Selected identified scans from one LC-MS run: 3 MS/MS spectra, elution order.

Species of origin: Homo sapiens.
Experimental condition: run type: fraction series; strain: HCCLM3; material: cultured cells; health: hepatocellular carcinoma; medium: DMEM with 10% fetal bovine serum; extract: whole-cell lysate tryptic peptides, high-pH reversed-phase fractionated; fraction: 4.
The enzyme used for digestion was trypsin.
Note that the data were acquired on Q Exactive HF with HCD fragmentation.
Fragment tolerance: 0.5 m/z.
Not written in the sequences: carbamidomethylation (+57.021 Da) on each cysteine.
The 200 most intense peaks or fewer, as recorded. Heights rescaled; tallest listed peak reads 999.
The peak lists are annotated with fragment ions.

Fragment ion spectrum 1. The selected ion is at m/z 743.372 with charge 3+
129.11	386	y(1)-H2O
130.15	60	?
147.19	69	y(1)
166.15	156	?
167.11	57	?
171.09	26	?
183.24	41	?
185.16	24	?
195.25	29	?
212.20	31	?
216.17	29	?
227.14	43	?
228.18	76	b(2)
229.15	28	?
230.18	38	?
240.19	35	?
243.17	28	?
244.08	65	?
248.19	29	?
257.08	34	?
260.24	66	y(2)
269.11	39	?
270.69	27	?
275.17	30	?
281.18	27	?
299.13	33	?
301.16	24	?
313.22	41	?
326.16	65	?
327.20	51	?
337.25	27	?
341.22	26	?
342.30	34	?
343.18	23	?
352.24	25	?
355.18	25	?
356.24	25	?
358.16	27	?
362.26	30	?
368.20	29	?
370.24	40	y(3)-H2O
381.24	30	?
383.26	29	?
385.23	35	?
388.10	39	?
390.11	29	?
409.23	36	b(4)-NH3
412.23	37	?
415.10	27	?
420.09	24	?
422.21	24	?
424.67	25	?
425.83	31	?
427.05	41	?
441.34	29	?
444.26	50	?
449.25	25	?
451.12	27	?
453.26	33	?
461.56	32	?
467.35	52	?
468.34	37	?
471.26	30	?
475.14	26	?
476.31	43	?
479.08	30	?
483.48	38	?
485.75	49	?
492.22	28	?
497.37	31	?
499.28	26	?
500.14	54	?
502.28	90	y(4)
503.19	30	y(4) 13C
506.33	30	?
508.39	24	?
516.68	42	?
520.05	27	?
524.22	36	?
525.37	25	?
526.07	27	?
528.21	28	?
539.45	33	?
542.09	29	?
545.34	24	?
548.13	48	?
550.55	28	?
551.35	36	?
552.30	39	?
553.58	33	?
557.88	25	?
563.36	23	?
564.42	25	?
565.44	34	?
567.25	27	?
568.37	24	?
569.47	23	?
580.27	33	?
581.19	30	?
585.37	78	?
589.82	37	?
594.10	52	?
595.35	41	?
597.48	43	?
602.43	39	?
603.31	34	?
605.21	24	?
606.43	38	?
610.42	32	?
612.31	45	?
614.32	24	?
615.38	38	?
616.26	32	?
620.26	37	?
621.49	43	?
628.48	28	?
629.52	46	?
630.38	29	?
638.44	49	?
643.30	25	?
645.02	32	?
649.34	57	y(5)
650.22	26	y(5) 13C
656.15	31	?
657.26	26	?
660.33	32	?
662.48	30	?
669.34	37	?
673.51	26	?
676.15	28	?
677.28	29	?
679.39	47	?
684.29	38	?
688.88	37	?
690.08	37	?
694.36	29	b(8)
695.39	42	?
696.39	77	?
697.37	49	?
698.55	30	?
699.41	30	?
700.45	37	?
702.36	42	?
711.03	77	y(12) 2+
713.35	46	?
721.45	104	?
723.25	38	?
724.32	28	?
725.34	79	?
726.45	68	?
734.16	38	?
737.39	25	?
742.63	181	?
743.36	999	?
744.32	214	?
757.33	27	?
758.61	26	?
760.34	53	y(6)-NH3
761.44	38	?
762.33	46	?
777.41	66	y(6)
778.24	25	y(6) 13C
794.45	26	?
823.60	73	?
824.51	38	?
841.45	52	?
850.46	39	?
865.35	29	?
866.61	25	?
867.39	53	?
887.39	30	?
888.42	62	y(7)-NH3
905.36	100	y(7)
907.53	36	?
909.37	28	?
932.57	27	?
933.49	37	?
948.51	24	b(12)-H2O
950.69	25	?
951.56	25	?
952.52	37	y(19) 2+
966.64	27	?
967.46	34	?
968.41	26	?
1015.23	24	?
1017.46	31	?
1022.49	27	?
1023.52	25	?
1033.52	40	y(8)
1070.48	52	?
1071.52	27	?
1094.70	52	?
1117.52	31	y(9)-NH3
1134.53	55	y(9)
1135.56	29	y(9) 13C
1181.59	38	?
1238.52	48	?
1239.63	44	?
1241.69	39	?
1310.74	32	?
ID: VKPTGGPGGGGTQTQQQM(+15.99)NQLK (confident)
Modified residues: oxidation on M18
Elemental formula: C91H154N30O33S
Monoisotopic mass: 2227.1015 Da
Share of listed intensity explained: 16%
Bond coverage: 12 of 21

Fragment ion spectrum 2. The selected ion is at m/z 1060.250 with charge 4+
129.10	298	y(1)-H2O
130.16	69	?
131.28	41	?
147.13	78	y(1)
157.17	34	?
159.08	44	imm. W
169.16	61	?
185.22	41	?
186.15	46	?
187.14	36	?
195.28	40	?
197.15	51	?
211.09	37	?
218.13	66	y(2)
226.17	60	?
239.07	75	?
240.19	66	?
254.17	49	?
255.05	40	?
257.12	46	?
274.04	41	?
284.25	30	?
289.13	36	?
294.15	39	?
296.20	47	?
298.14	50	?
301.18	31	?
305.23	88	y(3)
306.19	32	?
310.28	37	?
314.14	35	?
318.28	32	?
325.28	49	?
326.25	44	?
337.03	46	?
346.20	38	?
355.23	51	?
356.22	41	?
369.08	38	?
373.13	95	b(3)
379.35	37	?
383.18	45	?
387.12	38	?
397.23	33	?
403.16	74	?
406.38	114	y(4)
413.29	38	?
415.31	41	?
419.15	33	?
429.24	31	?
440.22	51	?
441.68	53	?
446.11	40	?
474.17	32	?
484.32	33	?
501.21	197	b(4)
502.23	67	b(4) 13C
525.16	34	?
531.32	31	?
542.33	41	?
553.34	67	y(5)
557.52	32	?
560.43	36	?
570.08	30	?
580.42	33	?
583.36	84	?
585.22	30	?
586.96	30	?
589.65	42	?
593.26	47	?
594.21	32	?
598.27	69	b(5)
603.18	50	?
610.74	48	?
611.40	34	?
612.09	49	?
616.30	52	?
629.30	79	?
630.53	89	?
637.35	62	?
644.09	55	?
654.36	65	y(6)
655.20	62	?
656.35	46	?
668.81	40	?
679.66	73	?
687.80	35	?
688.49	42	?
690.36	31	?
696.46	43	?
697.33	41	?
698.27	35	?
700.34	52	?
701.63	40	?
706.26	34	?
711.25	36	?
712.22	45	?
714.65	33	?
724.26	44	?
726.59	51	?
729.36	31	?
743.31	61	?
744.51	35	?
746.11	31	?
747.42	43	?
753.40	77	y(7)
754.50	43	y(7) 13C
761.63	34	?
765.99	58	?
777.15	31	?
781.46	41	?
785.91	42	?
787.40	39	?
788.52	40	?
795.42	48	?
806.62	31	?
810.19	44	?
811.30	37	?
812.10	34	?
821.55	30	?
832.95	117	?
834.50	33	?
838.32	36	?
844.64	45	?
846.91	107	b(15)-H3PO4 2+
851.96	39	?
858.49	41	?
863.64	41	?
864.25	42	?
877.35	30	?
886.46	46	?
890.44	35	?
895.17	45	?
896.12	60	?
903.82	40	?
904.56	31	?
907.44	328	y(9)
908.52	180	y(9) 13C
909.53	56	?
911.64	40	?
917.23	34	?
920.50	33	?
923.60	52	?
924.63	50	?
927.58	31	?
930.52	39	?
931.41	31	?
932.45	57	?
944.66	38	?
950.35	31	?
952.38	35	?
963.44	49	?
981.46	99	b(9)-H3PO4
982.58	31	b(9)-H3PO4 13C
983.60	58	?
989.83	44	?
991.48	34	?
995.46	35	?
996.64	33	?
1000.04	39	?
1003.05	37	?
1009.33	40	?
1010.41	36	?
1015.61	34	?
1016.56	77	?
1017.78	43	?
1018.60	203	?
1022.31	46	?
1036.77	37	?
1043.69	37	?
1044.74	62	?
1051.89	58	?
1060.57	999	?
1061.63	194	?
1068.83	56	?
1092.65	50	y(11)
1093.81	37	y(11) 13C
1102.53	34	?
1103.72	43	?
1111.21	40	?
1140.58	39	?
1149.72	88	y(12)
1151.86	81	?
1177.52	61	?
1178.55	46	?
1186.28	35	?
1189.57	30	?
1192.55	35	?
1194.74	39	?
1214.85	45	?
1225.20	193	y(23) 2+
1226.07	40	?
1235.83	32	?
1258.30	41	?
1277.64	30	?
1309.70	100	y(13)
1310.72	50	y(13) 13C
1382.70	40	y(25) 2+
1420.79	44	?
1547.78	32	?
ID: KEDKPEGQS(+79.97)PVKAEWPSETPVLCQQCGGKPGVTFTSAK (fairly confident)
Modified residues: phosphorylation on S9
Elemental formula: C180H286N49O63PS2
Monoisotopic mass: 4236.9861 Da
Share of listed intensity explained: 23%
Bond coverage: 16 of 37

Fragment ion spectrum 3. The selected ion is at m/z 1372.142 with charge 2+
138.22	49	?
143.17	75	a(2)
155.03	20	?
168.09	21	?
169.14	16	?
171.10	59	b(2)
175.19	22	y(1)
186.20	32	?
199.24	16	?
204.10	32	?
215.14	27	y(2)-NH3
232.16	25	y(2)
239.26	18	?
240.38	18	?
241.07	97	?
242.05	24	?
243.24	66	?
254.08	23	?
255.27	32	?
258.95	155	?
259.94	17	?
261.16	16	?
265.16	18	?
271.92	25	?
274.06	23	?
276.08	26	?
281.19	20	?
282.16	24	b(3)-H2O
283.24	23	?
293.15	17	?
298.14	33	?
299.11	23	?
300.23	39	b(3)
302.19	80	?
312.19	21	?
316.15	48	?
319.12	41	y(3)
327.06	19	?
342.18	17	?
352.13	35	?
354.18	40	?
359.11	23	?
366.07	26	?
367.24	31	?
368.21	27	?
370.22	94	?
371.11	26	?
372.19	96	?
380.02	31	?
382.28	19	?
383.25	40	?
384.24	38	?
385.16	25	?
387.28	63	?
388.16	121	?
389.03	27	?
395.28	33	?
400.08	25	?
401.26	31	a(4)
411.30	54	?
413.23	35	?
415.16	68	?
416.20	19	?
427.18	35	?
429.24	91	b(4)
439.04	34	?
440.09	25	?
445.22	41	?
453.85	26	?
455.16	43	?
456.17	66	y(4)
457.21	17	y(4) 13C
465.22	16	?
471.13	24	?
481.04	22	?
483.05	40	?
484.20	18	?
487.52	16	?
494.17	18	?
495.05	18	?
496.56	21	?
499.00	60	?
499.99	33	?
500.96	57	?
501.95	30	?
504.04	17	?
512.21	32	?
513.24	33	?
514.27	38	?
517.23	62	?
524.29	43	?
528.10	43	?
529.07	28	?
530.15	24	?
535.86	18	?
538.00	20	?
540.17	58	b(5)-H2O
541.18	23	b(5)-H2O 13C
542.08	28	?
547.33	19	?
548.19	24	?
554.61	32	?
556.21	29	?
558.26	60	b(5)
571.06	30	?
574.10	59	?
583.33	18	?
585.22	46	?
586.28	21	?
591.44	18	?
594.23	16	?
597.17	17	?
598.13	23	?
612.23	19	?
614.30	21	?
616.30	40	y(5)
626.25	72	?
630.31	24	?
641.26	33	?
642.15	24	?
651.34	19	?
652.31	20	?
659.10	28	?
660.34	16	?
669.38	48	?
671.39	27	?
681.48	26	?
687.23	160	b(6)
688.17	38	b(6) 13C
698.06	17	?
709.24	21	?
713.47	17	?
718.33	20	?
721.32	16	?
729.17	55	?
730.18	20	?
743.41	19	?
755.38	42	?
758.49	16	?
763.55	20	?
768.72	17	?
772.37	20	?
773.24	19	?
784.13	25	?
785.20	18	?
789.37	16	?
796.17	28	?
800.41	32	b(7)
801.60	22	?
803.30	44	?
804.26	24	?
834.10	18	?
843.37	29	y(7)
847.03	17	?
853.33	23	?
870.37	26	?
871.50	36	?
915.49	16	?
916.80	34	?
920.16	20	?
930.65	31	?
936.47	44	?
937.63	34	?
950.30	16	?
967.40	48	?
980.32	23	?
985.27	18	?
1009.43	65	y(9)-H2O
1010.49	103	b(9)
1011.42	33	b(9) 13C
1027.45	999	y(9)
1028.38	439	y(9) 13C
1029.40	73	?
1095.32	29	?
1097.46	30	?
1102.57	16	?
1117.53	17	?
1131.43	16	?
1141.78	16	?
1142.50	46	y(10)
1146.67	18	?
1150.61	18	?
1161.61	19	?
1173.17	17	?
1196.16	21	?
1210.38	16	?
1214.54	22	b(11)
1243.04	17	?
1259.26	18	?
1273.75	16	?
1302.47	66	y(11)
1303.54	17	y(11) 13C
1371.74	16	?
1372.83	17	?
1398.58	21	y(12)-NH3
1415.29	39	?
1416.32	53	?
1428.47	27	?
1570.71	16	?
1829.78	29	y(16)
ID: GIEEEEILPGFILCDPSNLCHSGR as its M+1 isotope (confident)
Modified residues: only the fixed ones
Elemental formula: C117H184N32O40S2
Monoisotopic mass: 2741.2789 Da
Share of listed intensity explained: 35%
Bond coverage: 18 of 23